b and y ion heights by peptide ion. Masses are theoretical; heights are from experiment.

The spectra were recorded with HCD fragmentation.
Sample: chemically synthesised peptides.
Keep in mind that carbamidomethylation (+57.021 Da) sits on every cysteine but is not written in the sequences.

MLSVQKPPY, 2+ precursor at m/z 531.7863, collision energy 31
182.08 6 y1
245.13 247 b2
279.13 105 y2
316.67 14 y5++
332.16 85 b3
366.21 26 y6++
376.19 999 y3
392.72 3 b7++
409.72 9 y7++
431.23 3 b4
441.25 9 b8++
466.27 17 y8++
504.28 145 y4
559.29 6 b5
632.34 119 y5
687.39 2 b6
731.41 55 y6
784.44 14 b7
818.44 267 y7
931.52 30 y8

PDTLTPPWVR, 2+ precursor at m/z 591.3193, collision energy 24
175.12 26 y1
213.09 159 b2
274.19 6 y2
314.13 219 b3
327.69 6 y5++
378.21 6 y6++
427.22 157 b4
460.27 5 y3
528.27 293 b5
557.32 28 y4
625.32 11 b6
654.37 999 y5
755.42 450 y6
868.50 120 y7
908.45 4 b8
969.55 192 y8
1007.52 17 b9
1084.58 72 y9

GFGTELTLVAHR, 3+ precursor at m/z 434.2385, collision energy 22
175.12 32 y1
192.11 3 y3++
205.10 144 b2
241.65 15 y4++
262.12 23 b3
298.19 14 y5++
312.18 37 y2
348.71 20 y6++
363.17 9 b4
383.21 126 y3
405.25 40 y7++
469.77 76 y8++
482.28 131 y4
492.21 3 b5
520.30 71 y9++
548.81 999 y10++
595.37 83 y5
622.34 4 y11++
696.42 134 y6
706.34 4 b7
809.50 38 y7
938.54 15 y8

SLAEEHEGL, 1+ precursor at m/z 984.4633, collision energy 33
189.12 181 y2
201.12 243 b2
272.16 279 b3
401.20 153 b4
455.22 999 y4
584.27 235 y5
667.30 704 b6
784.35 245 y7
796.35 787 b7
853.37 257 b8

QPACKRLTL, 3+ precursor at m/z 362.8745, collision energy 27
132.10 827 y1
233.15 350 y2
395.73 657 y6++
431.25 999 y7++
478.26 894 b8++
479.78 383 y8++
502.33 284 y4
630.43 328 y5
790.46 225 y6
861.50 185 y7

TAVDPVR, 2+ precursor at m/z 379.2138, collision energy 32
173.09 332 b2
175.12 219 y1
371.24 999 y3
486.27 200 y4
585.34 242 y5
656.37 73 y6

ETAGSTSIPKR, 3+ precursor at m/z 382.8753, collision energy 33
175.12 226 y1
200.64 58 y3++
231.10 15 b2
257.18 13 y4++
300.70 36 y5++
303.21 48 y2
351.22 123 y6++
359.16 3 b4
394.73 104 y7++
400.27 999 y3
423.25 161 y8++
458.76 40 y9++
509.29 3 y10++
513.35 179 y4
600.38 482 y5
701.43 170 y6
788.46 58 y7
845.48 72 y8

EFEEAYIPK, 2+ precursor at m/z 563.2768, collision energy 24
147.11 251 y1
244.17 999 y2
277.12 149 b2
357.25 249 y3
520.31 202 y4
591.35 290 y5
720.39 322 y6
849.44 360 y7

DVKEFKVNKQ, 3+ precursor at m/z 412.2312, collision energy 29
147.08 353 y1
195.11 44 y3++
215.10 132 b2
244.65 58 y4++
275.17 133 y2
308.69 52 y5++
343.20 48 b3
382.23 275 y6++
389.21 249 y3
423.74 35 b7++
446.75 194 y7++
472.24 206 b4
480.76 26 b8++
488.28 320 y4
510.80 999 y8++
544.81 97 b9++
560.33 76 y9++
616.38 72 y5
619.31 90 b5
747.40 73 b6
763.45 79 y6
846.47 17 b7
892.49 87 y7

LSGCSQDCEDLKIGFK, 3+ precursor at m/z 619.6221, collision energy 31
147.11 178 y1
201.12 419 b2
294.18 94 y2
351.20 479 y3
353.24 36 y6++
464.29 312 y4
555.29 140 y9++
592.38 215 y5
612.80 137 y10++
676.83 144 y11++
705.47 180 y6
720.35 668 y12++
748.29 34 b7
800.36 258 y13++
820.49 166 y7
828.87 738 y14++
872.39 999 y15++
949.54 188 y8
1109.57 229 y9
1152.39 26 b10
1224.59 259 y10
1439.68 42 y12

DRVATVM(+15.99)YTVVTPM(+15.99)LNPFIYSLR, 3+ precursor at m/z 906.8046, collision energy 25
175.12 39 y1
288.20 42 y2
375.24 65 y3
448.26 61 y7++
527.26 157 b9++
538.30 125 y4
576.79 130 b10++
626.32 156 b11++
635.34 27 y10++
642.36 42 b6
651.38 32 y5
676.85 377 b12++
683.86 999 y11++
734.39 235 y12++
783.92 26 y13++
789.39 60 b7
895.50 335 y7
912.46 25 b16++
1009.55 215 y8
1053.50 125 b9
1122.63 64 y9
1152.57 242 b10
1174.61 50 y20++
1251.64 242 b11
1269.67 31 y10
1352.69 468 b12
1366.72 699 y11
1467.77 191 y12
1566.83 43 y13

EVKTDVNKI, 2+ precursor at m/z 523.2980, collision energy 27
132.10 198 y1
229.12 278 b2
260.20 519 y2
357.21 108 b3
374.24 227 y3
409.24 999 y7++
457.75 944 b8++
458.26 493 b4
458.78 838 y8++
473.31 358 y4
573.29 272 b5
588.34 301 y5
672.36 331 b6
689.38 975 y6
786.40 425 b7
817.48 852 y7
914.49 299 b8

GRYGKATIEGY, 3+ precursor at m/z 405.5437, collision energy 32
182.08 999 y1
214.13 68 b2
239.10 269 y2
281.66 30 b5++
317.18 53 b6++
367.70 82 b7++
377.19 33 b3
424.24 32 b8++
434.21 108 b4
517.27 39 b10++
562.31 144 b5
633.35 102 b6
734.39 93 b7

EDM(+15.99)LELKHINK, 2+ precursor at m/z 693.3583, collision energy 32
147.11 272 y1
245.08 221 b2
261.16 999 y2
374.24 310 y3
392.11 470 b3
497.81 70 y8++
505.20 78 b4
511.30 682 y4
571.32 269 y9++
620.31 192 b10++
628.84 139 y10++
634.24 138 b5
639.39 349 y5
747.32 79 b6
752.48 442 y6
881.52 446 y7
994.60 174 y8
1125.56 103 b9